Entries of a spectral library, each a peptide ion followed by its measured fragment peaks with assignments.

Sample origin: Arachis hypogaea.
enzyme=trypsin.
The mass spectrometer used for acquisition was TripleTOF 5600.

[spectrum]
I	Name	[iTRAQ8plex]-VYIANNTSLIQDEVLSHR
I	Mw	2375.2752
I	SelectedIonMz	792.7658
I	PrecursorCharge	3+
#,m/z,rel. int.,assignment
1,110.071,33.2,imm(H)
2,136.075,35.8,imm(Y)
3,141.098,21.6,
4,143.102,33.2,
5,145.099,26.4,
6,159.093,29.3,
7,163.108,26.9,
8,175.119,45.3,y1
9,187.133,21.1,
10,201.181,59.9,
11,203.185,26.9,
12,219.196,47.9,
13,246.143,32.2,
14,259.094,34.5,
15,304.222,13.2,
16,305.202,14.6,
17,312.178,12.6,y2
18,323.224,13.1,
19,329.164,12.7,
20,344.148,15.2,
21,348.121,13.2,
22,355.124,11.9,int(QDE-H2O)
23,371.189,15.7,
24,373.133,13.2,int(QDE)
25,382.196,18.3,
26,388.262,14.6,
27,399.201,19.9,y3
28,399.222,22.9,
29,404.275,100.0,b1
30,404.302,17.3,
31,405.183,11.7,
32,418.302,13.7,
33,425.221,11.7,
34,428.226,11.2,y7^2
35,431.180,13.1,
36,434.258,13.2,
37,451.303,33.2,
38,451.324,57.2,
39,461.224,14.4,
40,495.281,11.8,
41,512.282,18.6,y4
42,512.308,14.9,
43,533.316,20.2,
44,535.297,18.4,
45,539.337,11.0,a2
46,540.794,13.1,
47,548.362,58.4,
48,548.392,15.9,
49,550.371,14.6,
50,550.400,17.2,
51,552.372,10.9,
52,566.337,17.2,
53,567.321,39.9,
54,567.355,69.2,b2
55,611.341,10.7,
56,611.362,11.9,y5
57,620.401,13.2,
58,680.373,18.5,
59,680.424,38.5,b3
60,680.451,12.0,
61,690.401,15.1,
62,699.331,10.6,
63,718.489,13.1,
64,733.484,18.2,
65,740.393,14.6,y6
66,740.418,17.3,
67,741.399,18.8,
68,751.458,14.6,b4
69,763.424,15.7,
70,780.413,10.6,
71,780.445,10.6,
72,781.435,12.2,
73,810.401,13.0,
74,835.549,10.6,
75,855.435,57.1,y7
76,855.461,10.6,
77,862.507,33.5,
78,865.502,11.9,b5
79,865.524,11.9,
80,866.514,14.5,
81,966.471,30.3,y8-NH3
82,979.536,11.8,b6
83,983.463,36.2,
84,983.485,60.1,y8
85,983.517,49.1,
86,1042.682,13.2,
87,1080.598,14.6,b7
88,1096.570,30.5,y9
89,1096.630,15.9,
90,1097.605,22.8,
91,1131.598,10.9,
92,1149.624,15.9,b8-H2O
93,1150.606,15.9,b8-NH3
94,1166.576,10.8,
95,1167.615,17.2,b8
96,1209.613,10.7,
97,1209.699,16.1,
98,1245.670,12.1,
99,1296.668,13.2,y11
100,2376.281,14.8,p
Certainty: confident